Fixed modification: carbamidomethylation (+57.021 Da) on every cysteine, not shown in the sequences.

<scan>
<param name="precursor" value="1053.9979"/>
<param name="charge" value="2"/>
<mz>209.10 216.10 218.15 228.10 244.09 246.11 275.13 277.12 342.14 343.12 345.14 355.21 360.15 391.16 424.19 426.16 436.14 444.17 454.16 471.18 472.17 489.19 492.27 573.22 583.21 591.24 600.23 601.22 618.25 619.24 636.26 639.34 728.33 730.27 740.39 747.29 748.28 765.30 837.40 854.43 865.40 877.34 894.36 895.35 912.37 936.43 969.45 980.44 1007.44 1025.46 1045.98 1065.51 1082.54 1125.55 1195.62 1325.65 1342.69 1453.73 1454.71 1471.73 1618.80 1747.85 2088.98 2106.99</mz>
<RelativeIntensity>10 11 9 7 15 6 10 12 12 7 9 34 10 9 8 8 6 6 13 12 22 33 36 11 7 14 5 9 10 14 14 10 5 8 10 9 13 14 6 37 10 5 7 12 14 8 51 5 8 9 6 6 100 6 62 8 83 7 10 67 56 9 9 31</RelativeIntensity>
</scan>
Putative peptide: SGTNEFEFILDNTFHHAK
Assignment confidence: 0.99
Mods: none; Bonds covered: 14 of 17; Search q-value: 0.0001; Precursor neutral mass: 2105.981 Da; Order taken from the database: S1-T3, A17-K18
Peak labels: internal HA = 209.10; internal TN = 216.10; y2 = 218.15; b3-H2O = 228.10; internal NE = 244.09; b3 = 246.11; internal HH = 275.13; internal EF = 277.12; b4-H2O = 342.14; b4-NH3 = 343.12; internal TNE = 345.14; y3 = 355.21; b4 = 360.15; internal NEF = 391.16; internal FEF = 424.19; b5-H2O = 471.18; b5-NH3 = 472.17; b5 = 489.19; y4 = 492.27; b6-H2O = 618.25; b6-NH3 = 619.24; b6 = 636.26; y5 = 639.34; y6 = 740.39; b7-H2O = 747.29; b7-NH3 = 748.28; b7 = 765.30; y7-NH3 = 837.40; y7 = 854.43; b8-H2O = 894.36; b8-NH3 = 895.35; b8 = 912.37; y8 = 969.45; b9-H2O = 1007.44; b9 = 1025.46; y9-NH3 = 1065.51; y9 = 1082.54; y10 = 1195.62; y11-NH3 = 1325.65; y11 = 1342.69; y12-H2O = 1453.73; y12-NH3 = 1454.71; y12 = 1471.73; y13 = 1618.80; y14 = 1747.85; p = 2106.99

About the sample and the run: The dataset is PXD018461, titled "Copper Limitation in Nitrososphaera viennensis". Sample from Nitrososphaera viennensis EN76. Digestion of the proteins employed trypsin. Data were collected on Q Exactive Plus. Peaks come from MaxQuant's processed lists, in which most multiply charged fragments are given as 1+.